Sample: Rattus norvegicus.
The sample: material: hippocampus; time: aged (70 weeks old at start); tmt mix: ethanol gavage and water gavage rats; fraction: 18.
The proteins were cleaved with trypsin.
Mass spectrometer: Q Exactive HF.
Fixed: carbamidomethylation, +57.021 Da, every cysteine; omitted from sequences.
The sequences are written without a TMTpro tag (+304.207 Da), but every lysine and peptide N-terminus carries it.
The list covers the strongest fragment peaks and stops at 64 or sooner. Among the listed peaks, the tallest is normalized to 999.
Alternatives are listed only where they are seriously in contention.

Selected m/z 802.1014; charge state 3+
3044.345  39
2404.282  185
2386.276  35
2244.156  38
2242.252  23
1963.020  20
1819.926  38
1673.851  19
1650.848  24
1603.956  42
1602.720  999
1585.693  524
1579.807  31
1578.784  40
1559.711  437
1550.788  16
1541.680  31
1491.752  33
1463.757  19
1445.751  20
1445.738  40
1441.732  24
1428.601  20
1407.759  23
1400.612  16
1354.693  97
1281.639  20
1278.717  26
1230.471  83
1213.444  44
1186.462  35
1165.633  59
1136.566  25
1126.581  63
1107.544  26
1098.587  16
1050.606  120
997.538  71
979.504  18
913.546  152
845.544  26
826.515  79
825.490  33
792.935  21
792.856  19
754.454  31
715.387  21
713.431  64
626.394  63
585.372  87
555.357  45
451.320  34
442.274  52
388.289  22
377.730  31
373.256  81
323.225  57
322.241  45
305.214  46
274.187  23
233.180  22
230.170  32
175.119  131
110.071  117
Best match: HLAQAGDELDHSIQPTLVR
P(correct): 99%
Monoisotopic mass: 2403.2831 Da
Explained intensity: 39%
Taxon: Rattus norvegicus
Measured neutral mass: 2403.282 Da
Fragment annotation:
2404.282 → precursor+
913.546 → y8+
175.119 → y1+
1050.606 → y9+
110.071 → immonium H
1354.693 → b10+
585.372 → y5+
826.515 → y7+
997.538 → b7+
713.431 → y6+
626.394 → b3+
1126.581 → b8+
1165.633 → y10+
442.274 → b1+
305.214 → tag ion
555.357 → b2+
1578.784 → b12+
1819.926 → b14+
825.490 → b5+
1491.752 → b11+
377.730 → b4++
1579.807 → y14+
754.454 → b4+
1278.717 → y11+
1650.848 → y15+
1407.759 → y12+
274.187 → y2+
1963.020 → y18+
1463.757 → a11+
1673.851 → b13-H2O+
1550.788 → a12+
1098.587 → a8+